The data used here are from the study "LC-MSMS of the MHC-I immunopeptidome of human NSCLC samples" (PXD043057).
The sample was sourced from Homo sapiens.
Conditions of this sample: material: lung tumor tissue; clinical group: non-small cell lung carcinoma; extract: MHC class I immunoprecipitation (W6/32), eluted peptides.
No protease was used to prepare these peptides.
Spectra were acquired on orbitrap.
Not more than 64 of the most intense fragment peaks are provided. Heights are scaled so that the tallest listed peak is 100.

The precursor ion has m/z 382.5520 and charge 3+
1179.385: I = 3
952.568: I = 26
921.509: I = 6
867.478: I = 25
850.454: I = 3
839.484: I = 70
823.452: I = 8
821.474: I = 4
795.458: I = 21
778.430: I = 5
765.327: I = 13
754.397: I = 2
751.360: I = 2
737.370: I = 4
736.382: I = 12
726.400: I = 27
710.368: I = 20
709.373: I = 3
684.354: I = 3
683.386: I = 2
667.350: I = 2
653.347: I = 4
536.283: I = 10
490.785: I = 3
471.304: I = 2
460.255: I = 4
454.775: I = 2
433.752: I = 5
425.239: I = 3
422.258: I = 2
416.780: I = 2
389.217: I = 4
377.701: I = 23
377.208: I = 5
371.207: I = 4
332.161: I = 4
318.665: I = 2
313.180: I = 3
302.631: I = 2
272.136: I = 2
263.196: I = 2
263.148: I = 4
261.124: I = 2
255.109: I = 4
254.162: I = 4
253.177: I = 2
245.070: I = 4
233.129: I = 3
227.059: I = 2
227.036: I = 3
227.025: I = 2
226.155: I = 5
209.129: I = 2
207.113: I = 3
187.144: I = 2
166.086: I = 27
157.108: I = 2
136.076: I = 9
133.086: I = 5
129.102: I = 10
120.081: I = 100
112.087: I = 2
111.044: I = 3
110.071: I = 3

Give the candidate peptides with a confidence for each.
RPDRQTLLF
Estimated confidence: 99%
Alternative assignments: n/a

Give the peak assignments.
166.09,y(1)
254.16,b(2)
263.15,b(4)++
653.35,b(5)
754.40,b(6)
377.70,b(6)++
867.48,b(7)
490.79,b(8)++
318.67,b(5)-NH3++
736.38,b(6)-H2O
737.37,b(6)-NH3
850.45,b(7)-NH3
425.24,b(7)-H2O++
726.40,a(6)
839.48,a(7)
112.09,imm. R-NH3
120.08,imm. F

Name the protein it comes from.
ATP-dependent RNA helicase DDX42 (DDX42, Q86XP3), residues 429 to 437.

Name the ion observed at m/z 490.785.
The peak at m/z 490.785 is assigned to b(8)++, which represents the first 8 residues (RPDRQTLL), charge 2+.